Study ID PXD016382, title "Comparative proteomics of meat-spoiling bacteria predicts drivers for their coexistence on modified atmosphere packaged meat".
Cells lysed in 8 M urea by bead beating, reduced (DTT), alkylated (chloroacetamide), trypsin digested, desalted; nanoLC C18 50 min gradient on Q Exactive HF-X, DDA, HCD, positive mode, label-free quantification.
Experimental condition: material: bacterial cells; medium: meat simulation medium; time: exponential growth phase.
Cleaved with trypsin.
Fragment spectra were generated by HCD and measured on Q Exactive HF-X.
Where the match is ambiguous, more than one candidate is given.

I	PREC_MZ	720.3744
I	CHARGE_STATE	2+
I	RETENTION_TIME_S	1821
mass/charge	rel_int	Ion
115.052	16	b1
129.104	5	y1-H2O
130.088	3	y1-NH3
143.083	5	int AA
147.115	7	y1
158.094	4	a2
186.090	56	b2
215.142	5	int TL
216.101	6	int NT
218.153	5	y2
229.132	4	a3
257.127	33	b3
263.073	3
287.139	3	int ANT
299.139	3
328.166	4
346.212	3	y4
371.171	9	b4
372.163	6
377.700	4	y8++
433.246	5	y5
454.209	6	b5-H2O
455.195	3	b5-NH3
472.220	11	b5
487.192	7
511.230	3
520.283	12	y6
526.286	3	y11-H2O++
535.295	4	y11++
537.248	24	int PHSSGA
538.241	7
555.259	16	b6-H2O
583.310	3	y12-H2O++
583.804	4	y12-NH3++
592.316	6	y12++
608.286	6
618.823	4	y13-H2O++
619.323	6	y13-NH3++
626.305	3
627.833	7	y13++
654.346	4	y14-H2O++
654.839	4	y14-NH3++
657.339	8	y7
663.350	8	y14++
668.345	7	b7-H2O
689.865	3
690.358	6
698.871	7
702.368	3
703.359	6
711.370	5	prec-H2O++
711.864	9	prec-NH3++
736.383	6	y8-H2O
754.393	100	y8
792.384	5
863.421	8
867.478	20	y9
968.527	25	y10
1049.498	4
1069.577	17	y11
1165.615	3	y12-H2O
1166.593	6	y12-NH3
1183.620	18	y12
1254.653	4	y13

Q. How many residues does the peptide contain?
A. It contains 15 residues.

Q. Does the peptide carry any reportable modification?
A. Yes. To report: carbamylation on the N-terminus.

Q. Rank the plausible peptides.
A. (carb)-AAANTTLPHSSGAAK
Estimated probability: 0.85

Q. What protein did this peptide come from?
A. Glyceraldehyde-3-phosphate dehydrogenase (gap, A0AB35FY40, Leuconostoc gelidum), residues 206 to 220 (not unique: other genes encoding it, 1).